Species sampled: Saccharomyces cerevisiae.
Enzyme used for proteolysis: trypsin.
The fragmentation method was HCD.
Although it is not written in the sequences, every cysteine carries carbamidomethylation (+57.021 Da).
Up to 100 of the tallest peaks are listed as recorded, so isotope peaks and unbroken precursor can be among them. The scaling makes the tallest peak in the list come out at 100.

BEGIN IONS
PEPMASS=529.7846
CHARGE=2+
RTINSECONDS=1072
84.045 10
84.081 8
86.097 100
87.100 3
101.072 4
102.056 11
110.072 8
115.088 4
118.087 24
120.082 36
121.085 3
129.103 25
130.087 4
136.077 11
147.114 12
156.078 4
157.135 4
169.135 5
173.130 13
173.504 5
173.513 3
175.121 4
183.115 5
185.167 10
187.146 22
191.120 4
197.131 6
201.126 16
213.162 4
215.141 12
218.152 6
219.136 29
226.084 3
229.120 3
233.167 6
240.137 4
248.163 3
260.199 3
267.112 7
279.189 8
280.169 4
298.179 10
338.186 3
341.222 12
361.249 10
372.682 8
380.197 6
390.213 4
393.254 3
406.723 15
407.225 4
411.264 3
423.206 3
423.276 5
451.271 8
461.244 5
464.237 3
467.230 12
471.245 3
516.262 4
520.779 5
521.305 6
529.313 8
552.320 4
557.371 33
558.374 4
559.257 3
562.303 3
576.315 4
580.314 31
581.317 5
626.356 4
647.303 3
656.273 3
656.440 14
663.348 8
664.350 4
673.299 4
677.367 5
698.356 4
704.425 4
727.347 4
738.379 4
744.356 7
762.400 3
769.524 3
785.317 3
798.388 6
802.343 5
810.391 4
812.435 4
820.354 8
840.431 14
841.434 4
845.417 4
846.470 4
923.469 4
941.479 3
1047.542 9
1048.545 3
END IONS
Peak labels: Imm-E-H2O at 84.045, Imm-L/I at 86.097, Imm-L/I M+1 at 87.100, Imm-E at 102.056, Imm-H at 110.072, y1 at 118.087, Imm-Y at 136.077, a2 at 173.130, b2-H2O at 183.115, b2 at 201.126, y2 at 219.136, SLH internal at 338.186, LHE internal at 380.197, a4 at 423.276, b4 at 451.271, y4-H2O at 461.244, y8-H2O²⁺ at 464.237, SLHE internal at 467.230, b8²⁺ at 471.245, prec-H2O²⁺ at 520.779, a5 at 552.320, b5-H2O at 562.303, b5 at 580.314, b5 M+1 at 581.317, b6 at 677.367, y6-H2O at 727.347, a7 at 812.435, b7 at 840.431, b7 M+1 at 841.434, b8-H2O at 923.469, b8 at 941.479
First choice: LSLHEPYTV
Confidence: 99%
Modified residues: none
Precursor error: +9.7 ppm
Share of listed intensity explained: 44%
Bond coverage: 6 of 8
Observed mass: 1057.555 Da
Specificity: one end was not made by the enzyme